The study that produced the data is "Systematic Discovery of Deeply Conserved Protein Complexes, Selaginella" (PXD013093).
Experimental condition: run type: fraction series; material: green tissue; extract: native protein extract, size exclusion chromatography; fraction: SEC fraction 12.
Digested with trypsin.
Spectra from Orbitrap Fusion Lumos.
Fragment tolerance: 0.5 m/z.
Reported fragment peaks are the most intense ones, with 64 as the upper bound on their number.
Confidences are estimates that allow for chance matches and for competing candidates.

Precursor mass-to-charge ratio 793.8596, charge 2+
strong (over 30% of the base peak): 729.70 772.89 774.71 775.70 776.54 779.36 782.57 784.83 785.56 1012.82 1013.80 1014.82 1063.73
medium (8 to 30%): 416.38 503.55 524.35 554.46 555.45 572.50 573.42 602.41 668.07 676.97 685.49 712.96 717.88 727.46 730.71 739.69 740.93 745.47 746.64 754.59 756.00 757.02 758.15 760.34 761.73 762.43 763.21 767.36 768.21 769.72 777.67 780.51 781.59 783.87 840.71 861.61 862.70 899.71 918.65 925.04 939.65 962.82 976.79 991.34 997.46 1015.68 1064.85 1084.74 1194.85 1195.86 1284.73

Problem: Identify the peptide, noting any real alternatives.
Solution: FSSAMSDSGDVSLAGR (secure, 99%)

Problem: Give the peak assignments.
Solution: y4 = 416.38, y5 = 503.55, b5 = 524.35, y7 = 717.88, y8 = 774.71, parent-H2O(2+) = 784.83, y9 = 861.61, y9 13C = 862.70, y10 = 976.79, y11 = 1063.73, y11 13C = 1064.85, b11 = 1084.74, y12 = 1194.85, y12 13C = 1195.86, b13 = 1284.73

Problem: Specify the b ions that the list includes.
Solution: b5, b11 and b13.

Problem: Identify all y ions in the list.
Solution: y4, y5, y7, y8, y9, y10, y11 and y12.